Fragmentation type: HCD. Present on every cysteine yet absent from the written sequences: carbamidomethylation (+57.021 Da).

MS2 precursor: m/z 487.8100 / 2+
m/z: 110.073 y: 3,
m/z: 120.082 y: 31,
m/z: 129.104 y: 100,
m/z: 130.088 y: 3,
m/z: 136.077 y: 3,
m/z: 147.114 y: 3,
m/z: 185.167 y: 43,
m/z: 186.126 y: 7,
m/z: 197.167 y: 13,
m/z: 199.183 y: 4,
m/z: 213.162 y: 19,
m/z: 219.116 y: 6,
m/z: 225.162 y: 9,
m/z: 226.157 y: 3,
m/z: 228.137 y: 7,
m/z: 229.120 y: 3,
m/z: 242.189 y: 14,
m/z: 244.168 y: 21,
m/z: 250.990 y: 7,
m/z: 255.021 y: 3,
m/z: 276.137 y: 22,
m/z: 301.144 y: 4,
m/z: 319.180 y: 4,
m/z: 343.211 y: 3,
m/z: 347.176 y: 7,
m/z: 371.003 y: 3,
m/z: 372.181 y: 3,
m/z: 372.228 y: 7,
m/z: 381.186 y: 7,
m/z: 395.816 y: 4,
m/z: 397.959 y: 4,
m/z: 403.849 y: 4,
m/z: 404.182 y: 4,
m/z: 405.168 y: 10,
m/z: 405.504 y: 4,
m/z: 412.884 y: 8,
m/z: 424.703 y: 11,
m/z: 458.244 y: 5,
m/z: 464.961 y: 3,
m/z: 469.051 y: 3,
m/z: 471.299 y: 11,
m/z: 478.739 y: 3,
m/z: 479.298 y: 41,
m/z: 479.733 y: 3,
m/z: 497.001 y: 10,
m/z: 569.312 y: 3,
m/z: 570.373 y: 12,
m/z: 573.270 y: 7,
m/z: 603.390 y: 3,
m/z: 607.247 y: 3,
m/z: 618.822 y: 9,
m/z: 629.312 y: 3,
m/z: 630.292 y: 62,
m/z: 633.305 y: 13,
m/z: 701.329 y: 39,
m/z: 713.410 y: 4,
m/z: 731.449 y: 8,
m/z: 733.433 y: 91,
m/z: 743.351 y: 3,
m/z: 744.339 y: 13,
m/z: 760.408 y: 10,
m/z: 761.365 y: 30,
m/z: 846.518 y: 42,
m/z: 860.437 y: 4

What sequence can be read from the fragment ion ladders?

Precursor neutral mass is 973.605 Da (m/z 487.8100, charge state 2+).

y ladder (C-terminus first), start = water + proton (19.018):
y1 147.114: +128.096 = K
y2 244.168: +97.054 = P
y3 372.228: +128.060 = Q
y4 471.299: +99.071 = V
y5 570.373: +99.074 = V
y6 733.433: +163.060 = Y
y7 846.518: +113.085 = L/I
Between the last y ion and the whole peptide (MH+): 128.09 = K

The b ladder begins at 1.007 (a proton) and is read from the N-terminus:
b2 242.189: +241.182 = a gap that could be K + L/I
b 603.390: +361.201 = a gap that this step does not resolve
b 731.449: +128.059 = Q
Delta mass, final b ion to full peptide (MH+ minus water): 225.15 = a gap that could be K + P

The match is the peptide KIYVVQPK. Its calculated mass is 973.596 Da. The ladders do not distinguish L from I.

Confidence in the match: 0.99
Peak assignments:
| m/z | ion |
|---|---|
| 129.104 | y1-H2O |
| 130.088 | y1-NH3 |
| 136.077 | immonium Y |
| 147.114 | y1 |
| 225.162 | b2-NH3 |
| 226.157 | y2-H2O |
| 242.189 | b2 |
| 244.168 | y2 |
| 372.228 | y3 |
| 471.299 | y4 |
| 479.298 | p-NH3 2+ |
| 570.373 | y5 |
| 603.390 | b5 |
| 731.449 | b6 |
| 733.433 | y6 |
| 846.518 | y7 |